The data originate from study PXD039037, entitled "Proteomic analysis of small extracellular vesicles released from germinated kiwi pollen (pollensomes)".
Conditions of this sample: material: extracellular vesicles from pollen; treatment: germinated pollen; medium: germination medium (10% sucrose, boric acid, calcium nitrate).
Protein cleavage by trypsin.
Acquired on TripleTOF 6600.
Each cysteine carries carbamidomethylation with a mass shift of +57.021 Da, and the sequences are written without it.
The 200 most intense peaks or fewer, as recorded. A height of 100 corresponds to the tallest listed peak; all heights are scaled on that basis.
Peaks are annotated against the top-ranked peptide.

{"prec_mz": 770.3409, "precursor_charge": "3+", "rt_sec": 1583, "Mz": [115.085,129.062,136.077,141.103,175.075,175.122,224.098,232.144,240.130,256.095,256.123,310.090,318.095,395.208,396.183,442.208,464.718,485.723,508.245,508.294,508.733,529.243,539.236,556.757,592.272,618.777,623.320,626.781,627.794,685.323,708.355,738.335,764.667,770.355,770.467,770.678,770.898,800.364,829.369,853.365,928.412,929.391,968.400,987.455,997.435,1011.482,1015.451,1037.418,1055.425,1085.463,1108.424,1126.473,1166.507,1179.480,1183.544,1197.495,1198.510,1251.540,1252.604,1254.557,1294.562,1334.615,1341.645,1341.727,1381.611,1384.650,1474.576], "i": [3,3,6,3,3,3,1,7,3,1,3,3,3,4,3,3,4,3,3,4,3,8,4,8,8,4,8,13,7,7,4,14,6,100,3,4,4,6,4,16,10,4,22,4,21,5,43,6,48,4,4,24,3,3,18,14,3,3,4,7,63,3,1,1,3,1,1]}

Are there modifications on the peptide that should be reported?
None to report.

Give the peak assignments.
m/z 1294.562: y12
m/z 1055.425: y9
m/z 1015.451: b9
m/z 1126.473: y10
m/z 968.400: y8
m/z 997.435: b9-18
m/z 1183.544: b11
m/z 853.365: y7
m/z 1197.495: y11
m/z 738.335: y6
m/z 928.412: b8
m/z 623.320: y5
m/z 529.243: b4
m/z 556.757: b10^2
m/z 592.272: b11^2
m/z 232.144: y2
m/z 627.794: b12^2
m/z 1254.557: b12
m/z 685.323: b6
m/z 800.364: b7
m/z 1037.418: y9-18
m/z 136.077: imm(Y)
m/z 764.667: precursor-17^3
m/z 395.208: y3
m/z 464.718: b8^2
m/z 508.294: y4
m/z 618.777: b12-18^2
m/z 987.455: a9
m/z 175.122: y1
m/z 256.123: b4-18^2
m/z 318.095: int. SDD
m/z 1166.507: b11-17
m/z 1179.480: y11-18
m/z 1381.611: y13

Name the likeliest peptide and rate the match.
YDIHGVDQSPAASDDDDLYGR
Confidence: probable, 90%

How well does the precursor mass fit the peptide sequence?
The m/z should be 770.3366 in theory, so the error is +5.6 ppm.

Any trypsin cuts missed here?
It has none.

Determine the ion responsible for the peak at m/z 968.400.
Assignment for m/z 968.400: y8, i.e. the last 8 residues (DDDDLYGR), charge 1+.